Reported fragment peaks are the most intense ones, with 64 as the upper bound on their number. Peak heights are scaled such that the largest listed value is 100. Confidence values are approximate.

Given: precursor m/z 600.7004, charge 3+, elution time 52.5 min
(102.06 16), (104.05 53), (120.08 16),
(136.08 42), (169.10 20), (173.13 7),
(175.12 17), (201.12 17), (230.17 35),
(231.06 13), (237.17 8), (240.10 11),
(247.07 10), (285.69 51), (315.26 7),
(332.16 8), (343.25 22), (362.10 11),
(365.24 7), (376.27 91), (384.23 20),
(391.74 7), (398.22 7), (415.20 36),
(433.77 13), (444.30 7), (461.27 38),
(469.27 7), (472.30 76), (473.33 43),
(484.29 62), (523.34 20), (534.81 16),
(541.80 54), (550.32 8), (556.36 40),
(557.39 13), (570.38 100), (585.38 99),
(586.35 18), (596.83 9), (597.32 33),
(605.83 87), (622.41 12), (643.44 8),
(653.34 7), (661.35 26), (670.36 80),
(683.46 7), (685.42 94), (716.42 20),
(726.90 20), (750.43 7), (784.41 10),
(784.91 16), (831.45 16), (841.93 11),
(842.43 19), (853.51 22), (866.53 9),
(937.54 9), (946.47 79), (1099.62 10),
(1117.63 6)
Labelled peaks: [(376.27, "y1"), (473.33, "y2"), (237.17, "y2^2"), (570.38, "y3"), (285.69, "y3^2"), (683.46, "y4"), (586.35, "b3"), (685.42, "b4"), (853.51, "b6"), (1117.63, "b8"), (1099.62, "b8-H2O"), (332.16, "PAY internal"), (136.08, "imm. Y"), (230.17, "intact tag")]
Shortlist:
#1 (tmt)-GWIVPAYTLPPK(tmt), 99%
Modified residues: a TMT 6/10/11-plex tag on the N-terminus and a TMT 6/10/11-plex tag on K12
Chemical formula: C83[13C]8H140N16[15N]2O19
Theoretical neutral mass: 1799.0751 Da
Error: +2.4 ppm
Bonds covered: 7 of 11
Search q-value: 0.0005
Order not fixed by the main ion series: G1-I3, P5-A6, Y7-T8

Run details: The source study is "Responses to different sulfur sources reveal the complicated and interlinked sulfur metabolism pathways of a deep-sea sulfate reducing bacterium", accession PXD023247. Derived from Oceanidesulfovibrio marinus. Recorded for this sample: run type: fraction series; strain: CS1; material: cells. Digestion was done with trypsin. Instrument: Q Exactive Plus (fragmentation by HCD).